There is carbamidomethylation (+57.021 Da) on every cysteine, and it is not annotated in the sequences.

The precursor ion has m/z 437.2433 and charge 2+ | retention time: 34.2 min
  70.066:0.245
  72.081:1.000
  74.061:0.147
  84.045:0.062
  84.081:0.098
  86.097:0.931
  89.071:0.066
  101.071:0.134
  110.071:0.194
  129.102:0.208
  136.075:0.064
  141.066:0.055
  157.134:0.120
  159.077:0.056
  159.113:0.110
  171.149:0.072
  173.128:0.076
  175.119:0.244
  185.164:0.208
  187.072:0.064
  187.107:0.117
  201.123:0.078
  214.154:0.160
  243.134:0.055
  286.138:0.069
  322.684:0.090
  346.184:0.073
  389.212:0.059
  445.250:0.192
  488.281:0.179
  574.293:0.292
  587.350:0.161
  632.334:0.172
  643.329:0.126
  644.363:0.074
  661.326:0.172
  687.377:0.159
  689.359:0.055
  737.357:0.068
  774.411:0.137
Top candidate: VSIEVNGR, 99%
Molecular formula: C36H64N12O13 | Matched intensity: 53% | Backbone bonds with an ion: 6 of 7 | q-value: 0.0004 | Protein: Carbon-monoxide dehydrogenase small subunit (RAM_26715, A0A9R0P039) | Location: 3-10 | Species: Amycolatopsis mediterranei | Precursor neutral mass: 872.472 Da | Order taken from the database: N6-G7
Fragment ions: 175.119: y1 | 346.184: y3 | 445.250: y4 | 574.293: y5 | 687.377: y6 | 774.411: y7 | 187.107: b2 | 159.113: a2 | 173.128: internal SI-28 | 201.123: internal SI | 243.134: internal IE | 72.081: imm. V | 84.045: imm. E-18 | 86.097: imm. L/I

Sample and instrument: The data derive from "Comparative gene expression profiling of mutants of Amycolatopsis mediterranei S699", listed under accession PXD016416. The sample was taken from Amycolatopsis mediterranei S699. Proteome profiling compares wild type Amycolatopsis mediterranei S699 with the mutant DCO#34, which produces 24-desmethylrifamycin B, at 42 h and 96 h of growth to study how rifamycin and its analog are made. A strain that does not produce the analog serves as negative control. Proteins were digested with trypsin. Instrument for these spectra: Q Exactive.